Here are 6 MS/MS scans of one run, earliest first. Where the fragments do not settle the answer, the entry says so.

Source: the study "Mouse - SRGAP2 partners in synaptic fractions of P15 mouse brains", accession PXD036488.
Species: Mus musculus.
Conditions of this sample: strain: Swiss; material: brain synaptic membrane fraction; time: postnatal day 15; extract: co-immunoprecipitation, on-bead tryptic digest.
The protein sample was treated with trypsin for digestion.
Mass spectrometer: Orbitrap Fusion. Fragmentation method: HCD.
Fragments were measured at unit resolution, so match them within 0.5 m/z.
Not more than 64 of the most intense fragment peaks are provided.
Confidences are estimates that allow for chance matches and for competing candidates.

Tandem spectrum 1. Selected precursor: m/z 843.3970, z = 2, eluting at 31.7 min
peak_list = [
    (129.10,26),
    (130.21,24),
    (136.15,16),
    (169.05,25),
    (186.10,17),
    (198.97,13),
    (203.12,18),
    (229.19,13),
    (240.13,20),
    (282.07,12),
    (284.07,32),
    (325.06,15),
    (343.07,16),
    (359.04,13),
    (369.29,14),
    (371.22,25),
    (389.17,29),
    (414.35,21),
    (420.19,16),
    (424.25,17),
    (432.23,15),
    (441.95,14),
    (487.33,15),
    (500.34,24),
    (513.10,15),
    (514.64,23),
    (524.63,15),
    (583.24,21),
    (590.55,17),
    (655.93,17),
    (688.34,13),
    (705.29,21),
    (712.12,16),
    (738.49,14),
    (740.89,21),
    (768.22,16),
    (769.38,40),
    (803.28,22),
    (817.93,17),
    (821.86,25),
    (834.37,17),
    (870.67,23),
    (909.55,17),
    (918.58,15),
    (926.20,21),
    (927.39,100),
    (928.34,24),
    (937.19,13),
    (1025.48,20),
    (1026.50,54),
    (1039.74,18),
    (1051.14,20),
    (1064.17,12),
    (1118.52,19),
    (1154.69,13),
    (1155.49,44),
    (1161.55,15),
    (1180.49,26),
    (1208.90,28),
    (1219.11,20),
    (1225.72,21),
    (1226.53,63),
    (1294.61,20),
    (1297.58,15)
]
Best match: DSVSAAEVGTGQ(deam)YATTK [strong]
Chemical formula: C70H112N18O30; Mass error: +0.2 ppm
Ion assignments:
m/z 927.39: y9
m/z 1226.53: y12
m/z 1026.50: y10
m/z 1155.49: y11
m/z 769.38: y7
m/z 284.07: b3-H2O
m/z 389.17: b4
m/z 129.10: y1-H2O
m/z 371.22: b4-H2O
m/z 928.34: y9 13C
m/z 583.24: y5
m/z 203.12: b2
m/z 834.37: prec-H2O++
m/z 136.15: immonium Y
m/z 420.19: y4
m/z 432.23: a5
m/z 1297.58: y13

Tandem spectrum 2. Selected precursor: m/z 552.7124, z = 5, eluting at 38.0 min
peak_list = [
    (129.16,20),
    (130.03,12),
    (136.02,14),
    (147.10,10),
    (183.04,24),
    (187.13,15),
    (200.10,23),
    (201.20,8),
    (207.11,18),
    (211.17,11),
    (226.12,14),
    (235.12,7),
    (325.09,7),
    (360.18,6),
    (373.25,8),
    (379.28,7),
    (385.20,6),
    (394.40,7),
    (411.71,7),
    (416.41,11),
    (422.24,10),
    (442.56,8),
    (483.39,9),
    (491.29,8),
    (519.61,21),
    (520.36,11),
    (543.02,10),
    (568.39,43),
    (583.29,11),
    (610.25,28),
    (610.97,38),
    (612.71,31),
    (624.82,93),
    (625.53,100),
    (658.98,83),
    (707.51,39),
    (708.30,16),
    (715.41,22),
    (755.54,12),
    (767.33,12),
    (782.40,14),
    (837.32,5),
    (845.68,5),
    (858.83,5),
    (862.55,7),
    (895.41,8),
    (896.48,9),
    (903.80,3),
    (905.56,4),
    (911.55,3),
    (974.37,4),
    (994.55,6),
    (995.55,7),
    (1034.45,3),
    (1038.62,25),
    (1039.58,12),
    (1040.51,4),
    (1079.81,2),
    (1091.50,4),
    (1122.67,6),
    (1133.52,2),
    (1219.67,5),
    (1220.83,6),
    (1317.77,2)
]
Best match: LPPGRKPPGPPPGPPPPQVLQMYGRK as its M+1 isotope [very strong]
Chemical formula: C128H204N36O30S
Ion assignments:
m/z 624.82: b13++
m/z 658.98: y11++
m/z 707.51: y12++
m/z 610.25: y10++
m/z 183.04: a2 or b4++
m/z 129.16: y1-H2O
m/z 782.40: y6
m/z 136.02: immonium Y
m/z 211.17: b2
m/z 147.10: y1
m/z 422.24: b8++
m/z 895.41: y7
m/z 360.18: y3
m/z 994.55: y8
m/z 1122.67: y9
m/z 1219.67: y10

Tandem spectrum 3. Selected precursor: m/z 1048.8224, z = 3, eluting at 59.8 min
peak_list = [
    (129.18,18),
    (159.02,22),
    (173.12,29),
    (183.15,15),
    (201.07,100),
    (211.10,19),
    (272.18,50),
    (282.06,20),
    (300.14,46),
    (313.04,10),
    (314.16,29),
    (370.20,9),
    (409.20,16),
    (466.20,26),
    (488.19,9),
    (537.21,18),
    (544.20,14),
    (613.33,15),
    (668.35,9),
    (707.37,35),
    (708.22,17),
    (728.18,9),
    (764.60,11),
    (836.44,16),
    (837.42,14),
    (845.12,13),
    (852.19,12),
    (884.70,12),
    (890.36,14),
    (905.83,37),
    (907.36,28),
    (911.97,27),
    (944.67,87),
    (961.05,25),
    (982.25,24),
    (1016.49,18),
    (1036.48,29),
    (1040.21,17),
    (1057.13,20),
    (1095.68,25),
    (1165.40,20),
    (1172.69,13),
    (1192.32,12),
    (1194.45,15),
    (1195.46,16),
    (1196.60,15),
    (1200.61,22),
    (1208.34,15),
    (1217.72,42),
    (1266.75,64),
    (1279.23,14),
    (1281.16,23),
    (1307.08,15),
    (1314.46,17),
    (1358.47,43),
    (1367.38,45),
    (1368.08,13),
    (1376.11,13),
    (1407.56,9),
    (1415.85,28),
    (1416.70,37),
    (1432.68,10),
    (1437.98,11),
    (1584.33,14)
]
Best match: SLLPSDPM(ox)PSKNISLSS(ph)EEEAEGLAGHPR [very weak]; SLLPSDPM(ox)PSKNISLS(ph)SEEEAEGLAGHPR [very weak]; SLLPSDPM(ox)PSKNIS(ph)LSSEEEAEGLAGHPR [very weak]; SLLPSDPM(ox)PS(ph)KNISLSSEEEAEGLAGHPR [very weak]
Ion assignments, taking the likeliest candidate:
m/z 201.07: b2
m/z 944.67: y26+++
m/z 1266.75: y23++
m/z 272.18: y2
m/z 1217.72: y23-H3PO4++ or y22++
m/z 707.37: y7
m/z 173.12: a2
m/z 1036.48: y10
m/z 314.16: b3
m/z 907.36: y9
m/z 466.20: y4
m/z 1165.40: y11
m/z 1016.49: prec-H3PO4+++
m/z 537.21: y5
m/z 708.22: y7 13C
m/z 836.44: y8
m/z 409.20: y3
m/z 613.33: b6
m/z 183.15: b2-H2O
m/z 890.36: y9-NH3
m/z 1368.08: y25++

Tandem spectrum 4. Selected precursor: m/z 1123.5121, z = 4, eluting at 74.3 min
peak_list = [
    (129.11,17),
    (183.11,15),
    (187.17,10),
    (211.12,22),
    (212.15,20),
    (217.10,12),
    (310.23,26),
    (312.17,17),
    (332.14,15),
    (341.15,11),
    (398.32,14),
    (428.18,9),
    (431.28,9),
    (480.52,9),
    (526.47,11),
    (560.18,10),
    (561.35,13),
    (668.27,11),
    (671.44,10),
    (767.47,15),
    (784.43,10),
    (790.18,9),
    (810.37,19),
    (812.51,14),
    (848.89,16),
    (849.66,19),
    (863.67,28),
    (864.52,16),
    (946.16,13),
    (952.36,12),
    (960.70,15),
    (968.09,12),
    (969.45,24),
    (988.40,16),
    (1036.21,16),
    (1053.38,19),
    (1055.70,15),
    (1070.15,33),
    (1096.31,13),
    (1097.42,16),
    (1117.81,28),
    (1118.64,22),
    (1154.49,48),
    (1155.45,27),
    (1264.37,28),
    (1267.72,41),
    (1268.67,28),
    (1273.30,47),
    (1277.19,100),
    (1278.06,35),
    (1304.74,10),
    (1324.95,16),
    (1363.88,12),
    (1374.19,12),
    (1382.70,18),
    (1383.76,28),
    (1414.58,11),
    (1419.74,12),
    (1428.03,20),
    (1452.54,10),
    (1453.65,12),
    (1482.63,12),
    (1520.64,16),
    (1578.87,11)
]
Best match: SPSTESQLMSKGDADTKDESEETVPNPFSQLTDQELEEYK as its M+1 isotope [strong]
Chemical formula: C188H293N47O78S
Ion assignments:
m/z 1277.19: b24++
m/z 1154.49: y9
m/z 1267.72: y10
m/z 1268.67: y10 13C
m/z 1155.45: y9 13C
m/z 310.23: y2
m/z 969.45: y16++
m/z 1428.03: y24++
m/z 1053.38: y8
m/z 810.37: y6
m/z 1382.70: b26++
m/z 129.11: y1-H2O
m/z 1482.63: y12
m/z 341.15: y5++

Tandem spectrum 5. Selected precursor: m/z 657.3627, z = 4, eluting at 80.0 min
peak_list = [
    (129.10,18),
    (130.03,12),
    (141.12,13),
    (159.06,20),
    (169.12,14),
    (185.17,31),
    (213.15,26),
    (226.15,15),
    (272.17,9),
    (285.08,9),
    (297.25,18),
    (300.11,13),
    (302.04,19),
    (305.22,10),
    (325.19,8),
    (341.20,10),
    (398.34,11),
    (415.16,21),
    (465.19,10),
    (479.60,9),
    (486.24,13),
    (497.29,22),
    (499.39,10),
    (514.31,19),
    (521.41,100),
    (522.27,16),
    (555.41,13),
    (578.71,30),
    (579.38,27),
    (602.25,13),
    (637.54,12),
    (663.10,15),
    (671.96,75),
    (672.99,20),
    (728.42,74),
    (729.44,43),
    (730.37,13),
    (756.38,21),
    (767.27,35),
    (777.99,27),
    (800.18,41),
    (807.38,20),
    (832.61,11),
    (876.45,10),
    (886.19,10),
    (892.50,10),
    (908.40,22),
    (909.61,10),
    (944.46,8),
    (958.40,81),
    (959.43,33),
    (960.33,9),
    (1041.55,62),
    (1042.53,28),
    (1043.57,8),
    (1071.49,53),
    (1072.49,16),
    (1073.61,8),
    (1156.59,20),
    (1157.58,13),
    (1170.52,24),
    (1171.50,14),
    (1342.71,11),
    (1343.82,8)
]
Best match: GRIAVGSDSDLVIWDPDALKIVSAK as its M+1 isotope [very strong]
Chemical formula: C117H193N31O37
Ion assignments:
m/z 521.41: y10++
m/z 958.40: b10
m/z 671.96: y12++
m/z 728.42: y13++
m/z 1041.55: y10
m/z 1071.49: b11
m/z 767.27: y22+++
m/z 959.43: b10 13C
m/z 578.71: y11++
m/z 1042.53: y10 13C
m/z 777.99: y14++
m/z 1170.52: b12
m/z 497.29: b5
m/z 756.38: b8
m/z 159.06: immonium W
m/z 1156.59: y11
m/z 129.10: y1-H2O
m/z 1072.49: b11 13C
m/z 1171.50: b12 13C
m/z 486.24: y13+++
m/z 1157.58: y11 13C
m/z 1342.71: y12
m/z 832.61: b16-H2O++
m/z 398.34: b4
m/z 892.50: y16++
m/z 305.22: y3
m/z 479.60: b10++
m/z 944.46: y9
m/z 1343.82: y12 13C

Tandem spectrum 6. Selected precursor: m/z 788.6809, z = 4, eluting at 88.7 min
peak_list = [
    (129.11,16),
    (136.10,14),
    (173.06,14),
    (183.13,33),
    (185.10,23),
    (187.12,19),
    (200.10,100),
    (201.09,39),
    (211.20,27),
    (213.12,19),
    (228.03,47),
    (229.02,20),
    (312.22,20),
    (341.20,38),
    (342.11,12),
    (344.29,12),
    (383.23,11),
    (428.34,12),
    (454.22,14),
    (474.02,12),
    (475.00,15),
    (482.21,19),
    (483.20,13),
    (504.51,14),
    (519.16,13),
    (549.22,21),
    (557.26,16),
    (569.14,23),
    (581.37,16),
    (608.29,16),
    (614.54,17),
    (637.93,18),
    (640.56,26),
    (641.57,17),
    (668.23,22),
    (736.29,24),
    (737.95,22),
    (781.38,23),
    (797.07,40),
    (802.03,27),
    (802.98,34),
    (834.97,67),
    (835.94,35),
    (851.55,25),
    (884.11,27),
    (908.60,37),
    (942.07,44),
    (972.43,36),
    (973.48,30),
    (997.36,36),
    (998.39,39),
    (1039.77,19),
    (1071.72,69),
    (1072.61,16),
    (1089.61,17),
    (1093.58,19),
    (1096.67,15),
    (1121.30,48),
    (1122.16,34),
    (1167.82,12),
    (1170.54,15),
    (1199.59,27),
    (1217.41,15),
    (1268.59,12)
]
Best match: NLISPDLGVVFLNVPENLKDPEPNIKM(ox)K as its M+2 isotope [moderate]; NLISPDLGVVFLNVPENLKDP(ox)EPNIKMK as its M+2 isotope [very weak]; NLISPDLGVVFLNVPENLKDPEP(ox)NIKMK as its M+2 isotope [very weak]; NLISPDLGVVFLN(deam)VPENLKDPEPNIKM(ox)K as its M+1 isotope [very weak]
Ion assignments, taking the likeliest candidate:
m/z 200.10: a2
m/z 1071.72: y18++
m/z 834.97: y14++
m/z 1121.30: y19++
m/z 228.03: b2
m/z 998.39: y17++
m/z 341.20: b3
m/z 908.60: y24+++
m/z 972.43: y8
m/z 1199.59: y21++
m/z 736.29: b7-NH3
m/z 1089.61: b20++
m/z 129.11: y1-H2O
m/z 557.26: y14+++
m/z 608.29: y10++
m/z 1170.54: y20++
m/z 428.34: b4
m/z 1268.59: b12